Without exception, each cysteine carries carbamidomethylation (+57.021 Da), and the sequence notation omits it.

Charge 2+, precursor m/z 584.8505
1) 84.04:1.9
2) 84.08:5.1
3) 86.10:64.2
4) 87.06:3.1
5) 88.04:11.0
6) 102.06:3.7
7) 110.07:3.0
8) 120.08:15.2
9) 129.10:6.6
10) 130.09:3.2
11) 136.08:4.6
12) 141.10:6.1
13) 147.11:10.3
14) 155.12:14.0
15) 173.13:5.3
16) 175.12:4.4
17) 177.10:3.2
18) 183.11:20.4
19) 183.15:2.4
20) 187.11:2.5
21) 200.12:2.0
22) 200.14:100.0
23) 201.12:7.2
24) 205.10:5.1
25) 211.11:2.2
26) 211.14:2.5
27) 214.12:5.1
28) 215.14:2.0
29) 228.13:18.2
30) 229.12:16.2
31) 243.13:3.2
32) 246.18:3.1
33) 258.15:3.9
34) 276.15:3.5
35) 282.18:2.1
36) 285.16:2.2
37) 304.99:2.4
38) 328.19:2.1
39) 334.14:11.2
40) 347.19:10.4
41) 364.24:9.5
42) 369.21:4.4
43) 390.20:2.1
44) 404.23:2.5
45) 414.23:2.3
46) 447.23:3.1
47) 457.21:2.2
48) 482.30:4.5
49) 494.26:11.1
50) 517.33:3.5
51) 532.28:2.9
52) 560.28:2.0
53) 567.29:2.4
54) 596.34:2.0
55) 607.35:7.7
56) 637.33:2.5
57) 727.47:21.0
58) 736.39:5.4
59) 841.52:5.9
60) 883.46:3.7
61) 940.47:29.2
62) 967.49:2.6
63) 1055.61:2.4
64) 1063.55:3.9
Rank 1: LDVNPISAIVK (99%)
PTMs: none; Molecular formula: C53H93N13O16; Precursor mass error: +0.1 ppm; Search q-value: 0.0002; Order not fixed by the main ion series: P5-I6, S7-I9
Labelled peaks:
mz,ion
84.08,imm(K-NH3)
86.10,imm(L/I)
87.06,imm(N)
88.04,imm(D)
129.10,y1-H2O
130.09,y1-NH3
147.11,y1
201.12,a2
211.11,b2-H2O
229.12,b2
246.18,y2
328.19,b3
364.24,y7^2
369.21,int(PISA)
517.33,y5
727.47,y7
841.52,y8
1055.61,y10
Likely also present: NLGFEIFAEK [z=2] - b2 228.13, y2 276.15, b3 285.16, y3 347.19, y4 494.26, y5 607.35, y6 736.39, y7 883.46, y8 940.47

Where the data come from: Digest: trypsin. For these measurements the instrument was Q Exactive HF-X and fragmentation was done by HCD.